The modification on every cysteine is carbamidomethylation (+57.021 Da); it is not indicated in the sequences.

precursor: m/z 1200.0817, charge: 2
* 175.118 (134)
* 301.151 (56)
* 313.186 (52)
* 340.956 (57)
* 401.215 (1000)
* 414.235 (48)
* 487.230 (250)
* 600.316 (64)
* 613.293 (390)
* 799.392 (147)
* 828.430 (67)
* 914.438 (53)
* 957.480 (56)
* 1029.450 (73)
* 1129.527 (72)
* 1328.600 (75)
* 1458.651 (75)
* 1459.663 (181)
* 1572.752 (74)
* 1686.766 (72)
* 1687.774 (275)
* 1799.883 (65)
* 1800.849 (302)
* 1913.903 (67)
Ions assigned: 175.118 = y1+ | 301.151 = internal TQA | 313.186 = internal QAI | 401.215 = y3+ | 414.235 = internal TQAI | 487.230 = b4+ | 600.316 = b5+ | 613.293 = y5+ | 799.392 = y7+ | 828.430 = b7+ | 914.438 = y8+ | 1029.450 = y9+ | 1458.651 = y13+ | 1686.766 = y15+ | 1687.774 = b15+ | 1799.883 = y16+
Top candidate: WTQAILDLMQAVDDSVPDPER (99%)
Mods: none | Molecular formula: C104H163N27O36S | Precursor error: +0.6 ppm | Backbone bonds with an ion: 12 of 20 | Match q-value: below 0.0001 | Protein: Elongation factor Tu (tuf, A0ACD4B3X4) | Measured neutral mass: 2398.149 Da | Order taken from the database: W1-A4, M9-V12, P17-D18, P19-E20

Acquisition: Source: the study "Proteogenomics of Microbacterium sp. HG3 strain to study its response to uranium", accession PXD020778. Sample species: Microbacterium sp. Digestion: trypsin. What were the spectra measured on? Q Exactive HF.